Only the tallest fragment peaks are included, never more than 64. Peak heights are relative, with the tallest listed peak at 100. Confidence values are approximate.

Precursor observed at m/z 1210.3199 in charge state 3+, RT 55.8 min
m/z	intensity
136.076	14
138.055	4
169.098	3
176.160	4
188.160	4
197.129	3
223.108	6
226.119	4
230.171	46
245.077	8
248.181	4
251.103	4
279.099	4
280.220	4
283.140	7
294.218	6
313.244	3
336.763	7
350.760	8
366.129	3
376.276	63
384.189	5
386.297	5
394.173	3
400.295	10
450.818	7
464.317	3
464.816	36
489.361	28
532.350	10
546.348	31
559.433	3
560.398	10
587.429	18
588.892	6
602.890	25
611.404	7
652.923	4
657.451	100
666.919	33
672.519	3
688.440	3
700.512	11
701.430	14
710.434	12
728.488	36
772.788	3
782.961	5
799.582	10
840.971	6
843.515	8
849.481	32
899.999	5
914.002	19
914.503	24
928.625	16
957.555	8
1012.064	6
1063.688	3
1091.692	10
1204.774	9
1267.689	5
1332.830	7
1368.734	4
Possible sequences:
- [TMT6plex]-K[TMT6plex]IVEYLQSYDEITAMTGDGVNDAPALK[TMT6plex] (99%)
Modified residues: a TMT 6/10/11-plex tag on the N-terminus, a TMT 6/10/11-plex tag on K1 and a TMT 6/10/11-plex tag on K27 | Chemical formula: C153[13C]12H265N34[15N]3O51S | Bond coverage: 17 of 26 | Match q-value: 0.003 | Peptide ends: one end was not made by the enzyme | Order not shown by the fragments: Y9-D10, I12-V20
Annotated peaks: 136.076 is imm. Y, 169.098 is int AP, 223.108 is int SY-CO, 230.171 is whole tag, 245.077 is int DE, 251.103 is int SY, 279.099 is int YD, 294.218 is b1²⁺, 350.760 is b2²⁺, 366.129 is int SYD, 376.276 is y1, 400.295 is b3²⁺, 464.816 is b4²⁺, 489.361 is y2, 546.348 is b5²⁺, 559.433 is a1, 560.398 is y3, 587.429 is b1, 602.890 is b6²⁺, 657.451 is y4, 666.919 is b7²⁺, 672.519 is a2, 700.512 is b2, 701.430 is b8-H2O²⁺, 710.434 is b8²⁺, 728.488 is y5, 782.961 is b9-H2O²⁺, 799.582 is b3, 840.971 is b10-NH3²⁺, 843.515 is y6, 849.481 is b10²⁺, 914.002 is b11²⁺, 914.503 is b11²⁺ M+1, 928.625 is b4, 957.555 is y7, 1012.064 is b13-H2O²⁺, 1063.688 is a5, 1091.692 is b5, 1204.774 is b6, 1267.689 is y11-H2O, 1332.830 is b7, 1368.734 is y12-H2O

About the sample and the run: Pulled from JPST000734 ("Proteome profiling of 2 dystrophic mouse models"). Organism(s): Mus musculus. Proteolytic enzyme: trypsin. Instrument: Q Exactive; fragmentation: HCD.